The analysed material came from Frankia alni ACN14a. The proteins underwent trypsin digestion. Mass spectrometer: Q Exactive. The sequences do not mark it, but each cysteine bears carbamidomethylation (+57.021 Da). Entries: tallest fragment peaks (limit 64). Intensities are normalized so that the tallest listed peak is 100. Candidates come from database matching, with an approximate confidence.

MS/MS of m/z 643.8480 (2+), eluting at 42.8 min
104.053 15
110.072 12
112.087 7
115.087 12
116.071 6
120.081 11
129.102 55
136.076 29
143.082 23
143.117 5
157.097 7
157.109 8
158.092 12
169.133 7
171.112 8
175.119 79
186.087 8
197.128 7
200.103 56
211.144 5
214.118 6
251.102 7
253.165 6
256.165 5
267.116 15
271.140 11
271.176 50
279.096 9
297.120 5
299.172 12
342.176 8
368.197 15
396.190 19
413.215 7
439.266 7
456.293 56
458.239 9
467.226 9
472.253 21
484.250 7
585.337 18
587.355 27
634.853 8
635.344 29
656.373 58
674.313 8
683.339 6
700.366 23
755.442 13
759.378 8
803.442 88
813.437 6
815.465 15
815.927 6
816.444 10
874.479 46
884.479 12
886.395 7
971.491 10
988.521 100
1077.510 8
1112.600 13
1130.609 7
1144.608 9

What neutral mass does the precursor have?
By the relation M = (m/z − 1.00728) × 2, M is 1285.681 Da.

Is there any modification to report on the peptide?
None to report.

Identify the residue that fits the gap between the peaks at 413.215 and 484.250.
The difference is 71.035, which corresponds to alanine (A), residue mass 71.037.

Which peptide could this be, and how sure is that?
AAGVNAFAEPLAR
Chance of being right: 99%

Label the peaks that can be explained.
immonium R-NH3 (112.09), a2 (115.09), immonium F (120.08), internal GV-CO (129.10), b2 (143.08), internal GV (157.10), y1-H2O (157.11), y1-NH3 (158.09), y1 (175.12), internal NA (186.09), b3 (200.10), internal PL (211.14), internal VN (214.12), internal GVN (271.14), a4 (271.18), b4 (299.17), internal AGVN (342.18), b5-NH3 (396.19), b5 (413.22), y4-NH3 (439.27), y4 (456.29), b6-NH3 (467.23), b6 (484.25), y5 (585.34), y6 (656.37), y7 (803.44), y8 (874.48), y9-NH3 (971.49), y9 (988.52), y11 (1144.61)

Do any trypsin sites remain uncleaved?
No site was missed.

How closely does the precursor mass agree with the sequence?
The m/z calculates to 643.8462, so the error is +2.8 ppm.

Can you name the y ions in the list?
y1, y4, y5, y6, y7, y8, y9 and y11.